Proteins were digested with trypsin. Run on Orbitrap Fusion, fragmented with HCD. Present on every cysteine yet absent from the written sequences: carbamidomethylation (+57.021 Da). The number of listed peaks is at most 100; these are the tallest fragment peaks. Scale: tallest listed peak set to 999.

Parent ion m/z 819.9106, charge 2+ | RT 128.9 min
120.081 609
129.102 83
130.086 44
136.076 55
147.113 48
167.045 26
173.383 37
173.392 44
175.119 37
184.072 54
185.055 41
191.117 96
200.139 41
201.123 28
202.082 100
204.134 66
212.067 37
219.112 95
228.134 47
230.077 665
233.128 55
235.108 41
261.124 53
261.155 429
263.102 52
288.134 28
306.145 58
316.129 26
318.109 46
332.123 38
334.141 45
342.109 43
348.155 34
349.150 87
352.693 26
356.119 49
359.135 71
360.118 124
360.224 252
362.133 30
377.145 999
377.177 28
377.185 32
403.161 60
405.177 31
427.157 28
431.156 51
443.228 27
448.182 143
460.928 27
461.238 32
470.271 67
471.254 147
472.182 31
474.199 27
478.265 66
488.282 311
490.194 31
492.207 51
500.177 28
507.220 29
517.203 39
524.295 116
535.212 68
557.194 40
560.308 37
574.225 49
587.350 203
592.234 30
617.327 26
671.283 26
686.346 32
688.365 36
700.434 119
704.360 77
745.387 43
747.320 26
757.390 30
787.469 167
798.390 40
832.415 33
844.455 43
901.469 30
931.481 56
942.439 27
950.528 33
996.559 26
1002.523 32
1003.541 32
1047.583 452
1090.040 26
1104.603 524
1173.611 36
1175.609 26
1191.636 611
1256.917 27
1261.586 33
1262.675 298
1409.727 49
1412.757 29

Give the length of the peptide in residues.
Number of residues: 16.

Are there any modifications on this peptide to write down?
No, there is none to report.

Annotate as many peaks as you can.
immonium F 120.081
y1-H2O 129.102
y1-NH3 130.086
immonium Y 136.076
y1 147.113
internal FA-CO 191.117
internal VQ-CO 200.139
internal SL 201.123
a2 202.082
y2 204.134
b2-H2O 212.067
internal FA 219.112
internal VQ 228.134
b2 230.077
internal PY-CO 233.128
internal DF-CO 235.108
internal PY 261.124
y3 261.155
internal DF 263.102
internal FAS-H2O 288.134
internal FAS 306.145
internal DFA 334.141
internal PYS 348.155
a3 349.150
b3-H2O 359.135
b3-NH3 360.118
y4 360.224
b3 377.145
internal SGPY 405.177
b4-NH3 431.156
b4 448.182
internal PYSL 461.238
y5-NH3 471.254
y5 488.282
a5 507.220
b5-H2O 517.203
y10^2 524.295
b5 535.212
internal PYSLV 560.308
b6-H2O 574.225
y6 587.350
b6 592.234
b7-H2O 671.283
internal PYSLVQ 688.365
y7 700.434
y8 787.469
y9 950.528
y10 1047.583
y11 1104.603
y12 1191.636
b12-H2O 1261.586
y13 1262.675

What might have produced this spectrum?
- NDFASGPYSLVQVGGK (confidence 99%)